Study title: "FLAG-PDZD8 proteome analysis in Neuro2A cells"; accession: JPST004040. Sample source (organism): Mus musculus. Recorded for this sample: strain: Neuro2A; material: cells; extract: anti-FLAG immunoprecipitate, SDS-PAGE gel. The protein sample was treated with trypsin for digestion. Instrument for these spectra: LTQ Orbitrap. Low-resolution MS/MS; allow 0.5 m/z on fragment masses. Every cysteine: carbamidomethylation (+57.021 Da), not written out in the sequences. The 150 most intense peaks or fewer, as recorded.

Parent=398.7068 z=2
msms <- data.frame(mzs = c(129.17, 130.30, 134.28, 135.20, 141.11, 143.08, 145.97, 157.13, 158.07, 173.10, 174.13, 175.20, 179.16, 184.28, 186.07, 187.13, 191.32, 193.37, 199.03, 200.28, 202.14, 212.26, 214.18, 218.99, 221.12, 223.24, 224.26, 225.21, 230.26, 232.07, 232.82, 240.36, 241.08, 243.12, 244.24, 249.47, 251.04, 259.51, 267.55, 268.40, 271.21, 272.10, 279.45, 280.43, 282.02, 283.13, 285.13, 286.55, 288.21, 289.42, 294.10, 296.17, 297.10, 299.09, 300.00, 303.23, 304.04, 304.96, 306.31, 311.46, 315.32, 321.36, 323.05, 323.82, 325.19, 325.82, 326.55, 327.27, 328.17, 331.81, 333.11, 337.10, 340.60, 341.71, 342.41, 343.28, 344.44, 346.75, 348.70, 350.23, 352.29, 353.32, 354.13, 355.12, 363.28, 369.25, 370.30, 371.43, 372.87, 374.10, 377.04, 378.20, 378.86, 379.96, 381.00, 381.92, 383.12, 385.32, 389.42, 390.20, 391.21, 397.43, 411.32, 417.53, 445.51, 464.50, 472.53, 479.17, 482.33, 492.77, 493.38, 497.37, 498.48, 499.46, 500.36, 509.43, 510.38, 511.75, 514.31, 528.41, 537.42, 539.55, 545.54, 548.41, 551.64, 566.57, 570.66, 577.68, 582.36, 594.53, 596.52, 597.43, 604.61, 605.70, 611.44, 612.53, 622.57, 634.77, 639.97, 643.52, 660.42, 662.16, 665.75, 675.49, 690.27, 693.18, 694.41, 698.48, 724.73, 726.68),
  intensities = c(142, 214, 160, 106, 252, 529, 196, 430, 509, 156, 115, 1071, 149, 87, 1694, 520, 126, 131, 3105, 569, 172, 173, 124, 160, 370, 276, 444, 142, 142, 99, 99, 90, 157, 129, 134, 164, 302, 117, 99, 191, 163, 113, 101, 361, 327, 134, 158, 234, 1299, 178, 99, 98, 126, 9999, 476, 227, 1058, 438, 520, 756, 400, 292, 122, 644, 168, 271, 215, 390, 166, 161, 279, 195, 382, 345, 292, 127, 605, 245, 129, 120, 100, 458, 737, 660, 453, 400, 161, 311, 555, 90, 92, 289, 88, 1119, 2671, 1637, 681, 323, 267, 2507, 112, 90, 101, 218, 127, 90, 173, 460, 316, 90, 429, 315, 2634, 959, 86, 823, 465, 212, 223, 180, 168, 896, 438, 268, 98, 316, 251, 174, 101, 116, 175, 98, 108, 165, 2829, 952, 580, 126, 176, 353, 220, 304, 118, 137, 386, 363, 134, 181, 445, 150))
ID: GQLGHER (prob. 80%)
Observed mass: 795.399 Da
Annotation: 175.20 y1, 304.04 y2, 498.48 y4, 611.44 y5, 186.07 b2, 299.09 b3, 493.38 b5, 499.46 y4 13C, 612.53 y5 13C